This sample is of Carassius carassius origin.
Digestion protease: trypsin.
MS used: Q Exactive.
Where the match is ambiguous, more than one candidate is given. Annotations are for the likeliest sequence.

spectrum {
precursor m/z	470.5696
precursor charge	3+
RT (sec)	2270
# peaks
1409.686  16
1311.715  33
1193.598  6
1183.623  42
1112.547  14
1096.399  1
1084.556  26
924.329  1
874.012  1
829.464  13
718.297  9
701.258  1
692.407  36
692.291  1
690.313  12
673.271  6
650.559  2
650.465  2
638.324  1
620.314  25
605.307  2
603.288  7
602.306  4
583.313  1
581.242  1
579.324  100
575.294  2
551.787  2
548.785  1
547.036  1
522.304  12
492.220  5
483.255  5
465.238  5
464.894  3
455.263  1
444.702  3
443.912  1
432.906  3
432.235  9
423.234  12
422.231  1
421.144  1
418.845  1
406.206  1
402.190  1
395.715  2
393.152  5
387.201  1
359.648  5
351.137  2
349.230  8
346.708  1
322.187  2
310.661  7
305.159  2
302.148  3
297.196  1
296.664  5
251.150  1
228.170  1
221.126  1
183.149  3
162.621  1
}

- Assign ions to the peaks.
  y2 (322.187) | y3 (423.234) | y4 (522.304) | y5 (579.324) | y6 (692.407) | y6(2+) (346.708) | y7 (829.464) | b2 (228.170) | b6 (718.297) | b6(2+) (359.648) | b8(2+) (444.702) | y2-NH3 (305.159) | y3-NH3 (406.206) | y10-H3PO4 (1084.556) | y11-H3PO4 (1183.623) | b3-H3PO4 (297.196) | b5-H3PO4 (483.255) | b6-H3PO4 (620.314) | b6-NH3 (701.258) | b6-H3PO4(2+) (310.661) | b6-NH3(2+) (351.137) | b8-H3PO4(2+) (395.715) | prec-NH3(3+) (464.894) | prec (1409.686) | HL internal (251.150)

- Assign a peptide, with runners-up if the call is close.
  1) KVS(ph)GEHLGVTFR (99%)